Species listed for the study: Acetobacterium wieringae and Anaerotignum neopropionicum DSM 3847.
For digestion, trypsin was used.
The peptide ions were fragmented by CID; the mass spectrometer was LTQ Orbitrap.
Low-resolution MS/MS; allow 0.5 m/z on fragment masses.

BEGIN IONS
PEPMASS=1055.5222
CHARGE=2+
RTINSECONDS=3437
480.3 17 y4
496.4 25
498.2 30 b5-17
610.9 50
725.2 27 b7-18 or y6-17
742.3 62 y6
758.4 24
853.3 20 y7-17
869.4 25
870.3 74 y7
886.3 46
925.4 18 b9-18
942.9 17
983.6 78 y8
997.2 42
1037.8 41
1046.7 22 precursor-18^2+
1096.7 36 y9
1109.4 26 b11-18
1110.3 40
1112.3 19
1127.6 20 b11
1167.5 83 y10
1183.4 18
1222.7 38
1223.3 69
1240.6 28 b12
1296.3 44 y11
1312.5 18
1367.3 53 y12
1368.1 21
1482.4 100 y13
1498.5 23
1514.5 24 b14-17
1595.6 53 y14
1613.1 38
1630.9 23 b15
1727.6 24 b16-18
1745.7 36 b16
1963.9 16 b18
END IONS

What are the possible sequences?
QDTGIIDAEALIQYVDSMK (0.99)

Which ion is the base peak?
The peak at m/z 1482.4 is the ion y13, which here means the last 13 residues (DAEALIQYVDSMK), charge 1+.